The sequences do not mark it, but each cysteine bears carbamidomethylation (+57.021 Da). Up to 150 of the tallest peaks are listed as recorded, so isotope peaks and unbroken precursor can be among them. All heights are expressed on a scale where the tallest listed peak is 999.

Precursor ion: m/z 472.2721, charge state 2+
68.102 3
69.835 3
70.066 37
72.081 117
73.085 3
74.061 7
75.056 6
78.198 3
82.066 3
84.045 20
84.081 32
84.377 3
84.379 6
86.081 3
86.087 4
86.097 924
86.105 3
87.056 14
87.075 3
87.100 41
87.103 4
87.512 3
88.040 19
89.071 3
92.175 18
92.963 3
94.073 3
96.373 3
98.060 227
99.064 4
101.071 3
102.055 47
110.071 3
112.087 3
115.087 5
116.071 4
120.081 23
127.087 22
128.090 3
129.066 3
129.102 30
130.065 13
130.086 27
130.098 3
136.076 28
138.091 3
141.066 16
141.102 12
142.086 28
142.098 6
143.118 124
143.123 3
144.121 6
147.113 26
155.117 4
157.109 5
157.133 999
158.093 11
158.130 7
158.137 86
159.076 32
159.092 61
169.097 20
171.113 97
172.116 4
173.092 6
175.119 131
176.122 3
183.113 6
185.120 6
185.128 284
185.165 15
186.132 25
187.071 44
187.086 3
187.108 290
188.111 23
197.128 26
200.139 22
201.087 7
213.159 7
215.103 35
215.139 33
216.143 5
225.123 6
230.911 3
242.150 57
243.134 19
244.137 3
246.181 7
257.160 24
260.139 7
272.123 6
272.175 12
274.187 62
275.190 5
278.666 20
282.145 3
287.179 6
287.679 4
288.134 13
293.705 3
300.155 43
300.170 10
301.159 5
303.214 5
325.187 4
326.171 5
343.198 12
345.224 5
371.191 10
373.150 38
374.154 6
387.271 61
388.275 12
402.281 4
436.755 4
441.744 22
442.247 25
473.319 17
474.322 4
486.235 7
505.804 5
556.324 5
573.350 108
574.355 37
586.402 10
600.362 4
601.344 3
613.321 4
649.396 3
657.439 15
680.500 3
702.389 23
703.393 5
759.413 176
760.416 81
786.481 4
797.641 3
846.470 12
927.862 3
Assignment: ALGEWLVR
Posterior probability: 99%
Modified residues: none
Chemical formula: C44H70N12O11
Calculated monoisotopic mass: 942.5287 Da
Mass error: +1.0 ppm
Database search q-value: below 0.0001
Protein match: GTP cyclohydrolase 1 type 2 homolog (VSAL_I0840, B6EHM5)
Residues: 229-236
Taxon: Aliivibrio salmonicida
Fragment annotation: 157.133 a2, 86.097 imm(L/I), 185.128 b2, 759.413 y6, 175.119 y1, 143.118 LG-CO internal, 72.081 imm(V), 573.350 y4, 171.113 LG internal, 158.137 a2 M+1, 760.416 y6 M+1, 274.187 y2, 159.092 imm(W), 387.271 y3, 242.150 b3, 102.055 imm(E), 187.071 GE internal, 300.155 LGE internal, 373.150 GEW internal, 574.355 y4 M+1, 159.076 GE-CO internal, 186.132 b2 M+1, 257.160 y2-NH3, 702.389 y5, 278.666 y4-NH3++, 84.045 imm(E-H2O), 185.165 LV-CO internal, 388.275 y3 M+1, 272.175 WL-CO internal, 343.198 a4, 158.093 y1-NH3, 300.170 WL internal, 371.191 b4, 213.159 LV internal, 486.235 LGEW internal, 374.154 GEW internal M+1, 287.179 y4++, 144.121 LG-CO internal M+1, 157.109 y1-H2O, 301.159 LGE internal M+1, 275.190 y2 M+1, 556.324 y4-NH3, 703.393 y5 M+1, 172.116 LG internal M+1, 436.755 y7++, 287.679 y4++ M+1, 282.145 LGE-H2O internal, 176.122 y1 M+1, 73.085 imm(V) M+1, 112.087 imm(R-NH3)
Likely also present: DVGIEIEAIAVRK (3+, m/z 471.61): 147.113 y1, 215.103 b2, 272.123 b3, 303.214 y2, 402.281 y3, 473.319 y4, 586.402 y5, 657.439 y6, 786.481 y7

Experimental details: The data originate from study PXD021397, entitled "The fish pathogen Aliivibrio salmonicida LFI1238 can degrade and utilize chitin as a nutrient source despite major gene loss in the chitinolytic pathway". Sample source (organism): Aliivibrio salmonicida LFI1238. Sample details: strain: LFI1238; medium: minimal medium with 1% beta-chitin as sole carbon source; time: mid-exponential phase. Protein cleavage by trypsin. Note that the data were acquired on Q Exactive with HCD fragmentation.